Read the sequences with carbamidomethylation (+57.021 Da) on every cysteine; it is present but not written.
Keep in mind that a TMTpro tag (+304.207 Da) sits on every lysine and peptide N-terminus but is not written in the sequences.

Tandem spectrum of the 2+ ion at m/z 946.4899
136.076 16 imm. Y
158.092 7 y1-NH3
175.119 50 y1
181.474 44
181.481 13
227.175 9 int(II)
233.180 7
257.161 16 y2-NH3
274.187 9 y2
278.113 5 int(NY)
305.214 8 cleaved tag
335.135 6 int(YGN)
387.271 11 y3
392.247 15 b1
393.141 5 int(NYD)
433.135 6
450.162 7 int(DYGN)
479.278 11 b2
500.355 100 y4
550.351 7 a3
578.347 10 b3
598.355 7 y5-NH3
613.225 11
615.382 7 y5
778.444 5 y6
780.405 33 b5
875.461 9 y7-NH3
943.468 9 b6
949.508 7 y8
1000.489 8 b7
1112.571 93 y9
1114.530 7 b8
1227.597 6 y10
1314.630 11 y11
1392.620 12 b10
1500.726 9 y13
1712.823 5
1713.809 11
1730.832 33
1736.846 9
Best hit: SSVSDYGNYDIIVR, high
Modified residues: only the fixed ones | Precursor mass error: +0.2 ppm | Intensity explained: 79% | Taxon: Mus musculus | Neutral mass: 1890.965 Da | Order not shown by the fragments: none

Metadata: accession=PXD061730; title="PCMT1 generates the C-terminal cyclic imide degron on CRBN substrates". Organisms in this study: Homo sapiens and Mus musculus. The sample: run type: fraction series; material: hippocampus; tmt channels: wild type and Crbn knockout mice (4 each); fraction: 4. The protein sample was treated with trypsin for digestion. Mass spectrometer Orbitrap Eclipse, fragmentation HCD.